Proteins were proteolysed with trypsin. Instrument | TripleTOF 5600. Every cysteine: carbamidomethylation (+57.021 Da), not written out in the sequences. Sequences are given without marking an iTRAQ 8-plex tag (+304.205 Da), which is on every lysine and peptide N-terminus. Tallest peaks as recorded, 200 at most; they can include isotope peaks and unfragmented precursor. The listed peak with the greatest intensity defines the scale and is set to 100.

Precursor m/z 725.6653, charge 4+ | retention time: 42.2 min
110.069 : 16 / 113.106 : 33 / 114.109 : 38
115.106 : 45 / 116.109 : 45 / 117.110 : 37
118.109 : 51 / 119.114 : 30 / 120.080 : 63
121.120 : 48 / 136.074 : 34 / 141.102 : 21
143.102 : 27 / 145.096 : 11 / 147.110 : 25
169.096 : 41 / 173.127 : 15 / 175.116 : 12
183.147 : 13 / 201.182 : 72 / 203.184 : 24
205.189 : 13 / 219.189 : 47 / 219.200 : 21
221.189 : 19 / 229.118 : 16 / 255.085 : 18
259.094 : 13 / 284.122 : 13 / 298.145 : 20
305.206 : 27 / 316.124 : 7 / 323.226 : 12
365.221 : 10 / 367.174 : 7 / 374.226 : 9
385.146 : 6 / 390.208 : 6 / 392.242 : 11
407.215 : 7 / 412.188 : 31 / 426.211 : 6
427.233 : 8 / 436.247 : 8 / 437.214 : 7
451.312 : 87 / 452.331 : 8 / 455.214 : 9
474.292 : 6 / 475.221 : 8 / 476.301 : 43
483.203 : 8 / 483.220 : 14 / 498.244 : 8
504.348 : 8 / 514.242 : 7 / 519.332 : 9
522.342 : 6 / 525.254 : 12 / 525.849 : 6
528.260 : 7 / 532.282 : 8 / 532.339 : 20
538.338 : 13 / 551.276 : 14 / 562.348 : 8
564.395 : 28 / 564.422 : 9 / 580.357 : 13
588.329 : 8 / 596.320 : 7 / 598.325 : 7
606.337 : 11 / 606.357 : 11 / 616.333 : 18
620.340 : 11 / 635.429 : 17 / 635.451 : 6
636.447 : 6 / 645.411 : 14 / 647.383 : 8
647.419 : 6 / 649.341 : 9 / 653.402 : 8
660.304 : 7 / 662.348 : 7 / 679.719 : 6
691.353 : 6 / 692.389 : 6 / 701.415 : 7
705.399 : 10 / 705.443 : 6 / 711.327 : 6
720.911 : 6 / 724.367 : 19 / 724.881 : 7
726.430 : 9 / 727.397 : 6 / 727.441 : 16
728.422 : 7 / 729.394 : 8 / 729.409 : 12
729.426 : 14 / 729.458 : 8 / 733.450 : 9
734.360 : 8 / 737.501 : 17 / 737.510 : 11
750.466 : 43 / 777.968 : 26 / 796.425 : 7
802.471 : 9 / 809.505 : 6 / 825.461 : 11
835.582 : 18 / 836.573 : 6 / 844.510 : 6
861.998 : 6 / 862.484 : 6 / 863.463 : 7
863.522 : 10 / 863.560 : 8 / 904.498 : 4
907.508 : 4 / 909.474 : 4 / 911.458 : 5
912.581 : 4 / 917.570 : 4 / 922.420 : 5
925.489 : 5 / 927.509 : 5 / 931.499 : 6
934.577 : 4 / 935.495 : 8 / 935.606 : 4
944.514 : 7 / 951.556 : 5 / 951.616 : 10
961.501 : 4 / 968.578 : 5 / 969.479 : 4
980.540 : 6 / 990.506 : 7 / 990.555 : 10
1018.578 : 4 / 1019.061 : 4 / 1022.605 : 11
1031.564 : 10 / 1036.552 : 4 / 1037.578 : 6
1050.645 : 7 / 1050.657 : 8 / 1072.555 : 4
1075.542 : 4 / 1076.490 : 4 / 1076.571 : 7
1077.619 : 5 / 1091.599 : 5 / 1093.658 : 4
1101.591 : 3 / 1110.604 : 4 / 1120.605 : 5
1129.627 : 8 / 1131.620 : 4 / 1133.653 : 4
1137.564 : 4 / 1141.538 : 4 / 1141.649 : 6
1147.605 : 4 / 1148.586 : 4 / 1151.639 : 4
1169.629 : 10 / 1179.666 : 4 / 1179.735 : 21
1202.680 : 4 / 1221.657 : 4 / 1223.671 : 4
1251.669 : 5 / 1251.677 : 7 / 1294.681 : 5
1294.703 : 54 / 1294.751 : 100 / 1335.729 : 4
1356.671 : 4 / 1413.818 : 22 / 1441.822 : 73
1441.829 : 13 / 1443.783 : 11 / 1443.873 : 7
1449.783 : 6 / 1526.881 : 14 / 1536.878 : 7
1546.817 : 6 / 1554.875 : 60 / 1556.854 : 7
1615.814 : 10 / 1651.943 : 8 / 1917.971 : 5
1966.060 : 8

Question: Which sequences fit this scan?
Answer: KVDVEDFLPAENAIDAIK (high)

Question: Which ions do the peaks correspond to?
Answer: 113.106 [reporter ion]; 114.109 [reporter ion]; 115.106 [reporter ion]; 116.109 [reporter ion]; 117.110 [reporter ion]; 118.109 [reporter ion]; 119.114 [reporter ion]; 121.120 [reporter ion]; 451.312 [y1]; 476.301 [b3^2]; 483.220 [int. PAENA]; 525.849 [b4^2]; 564.395 [y2]; 616.333 [y9-NH3^2]; 635.429 [y3]; 720.911 [y11-H2O^2]; 733.450 [y4-NH3]; 737.510 [b1]; 750.466 [y4]; 777.968 [b8^2]; 836.573 [b2]; 861.998 [b10^2]; 863.560 [y5]; 917.570 [y6-NH3]; 925.489 [y14^2]; 934.577 [y6]; 951.616 [b3]; 1019.061 [b13^2]; 1050.657 [b4]; 1179.735 [b5]; 1294.751 [b6]; 1413.818 [a7]; 1441.822 [b7]; 1536.878 [b8-H2O]; 1554.875 [b8]; 1651.943 [b9]; 1966.060 [b12]

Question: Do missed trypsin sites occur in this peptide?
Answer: Yes, 1: after K1.

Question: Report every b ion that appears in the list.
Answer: b1, b2, b3, b4, b5, b6, b7, b8, b9, b10, b12 and b13.

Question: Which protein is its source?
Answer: inorganic diphosphatase (Ahy_Scaffold1g106729, A0A444WRM0), residues 180 to 197 (other genes whose proteins hold it: 1).

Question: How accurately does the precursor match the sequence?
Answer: The m/z calculates to 725.6690, so the error is -5.2 ppm.